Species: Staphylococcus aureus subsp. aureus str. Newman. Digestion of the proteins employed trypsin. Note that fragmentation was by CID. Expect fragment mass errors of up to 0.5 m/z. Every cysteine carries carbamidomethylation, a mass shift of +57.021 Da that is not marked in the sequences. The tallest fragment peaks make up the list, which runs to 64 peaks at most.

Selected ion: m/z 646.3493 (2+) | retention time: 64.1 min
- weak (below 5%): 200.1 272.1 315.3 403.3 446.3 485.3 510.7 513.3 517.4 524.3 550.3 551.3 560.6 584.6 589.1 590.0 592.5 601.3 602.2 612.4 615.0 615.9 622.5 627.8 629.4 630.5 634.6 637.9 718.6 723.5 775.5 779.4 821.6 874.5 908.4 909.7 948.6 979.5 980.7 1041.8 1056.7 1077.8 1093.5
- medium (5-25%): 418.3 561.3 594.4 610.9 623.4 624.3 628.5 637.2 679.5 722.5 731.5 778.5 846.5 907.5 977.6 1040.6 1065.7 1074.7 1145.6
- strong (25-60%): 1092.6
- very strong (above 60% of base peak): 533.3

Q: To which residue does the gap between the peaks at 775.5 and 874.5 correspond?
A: gap=99.0; residue=valine (V); residue mass=99.1

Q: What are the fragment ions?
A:
- b3+, 315.3
- b4+, 446.3
- y5+, 517.4
- a5+, 533.3
- b5+, 561.3
- y11++, 610.9
- y6-H2O+, 612.4
- y6+, 630.5
- prec-H2O++, 637.2
- y7+, 731.5
- b7+, 775.5
- y8+, 846.5
- b8+, 874.5
- y9+, 977.6
- y10+, 1092.6
- y10+ isotope, 1093.5
- b11+, 1145.6

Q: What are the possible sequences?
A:
1. AKDMDTIVSLAK - secure, 99%

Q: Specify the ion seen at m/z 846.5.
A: At m/z 846.5: y8+, corresponding to the last 8 residues (DTIVSLAK), charge 1+.

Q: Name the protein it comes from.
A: Glycine--tRNA ligase (glyQS, A6QHA8), residues 2 to 13.

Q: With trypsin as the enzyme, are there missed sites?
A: 1, located after K2.

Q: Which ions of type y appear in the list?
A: y5, y6, y7, y8, y9, y10 and y11.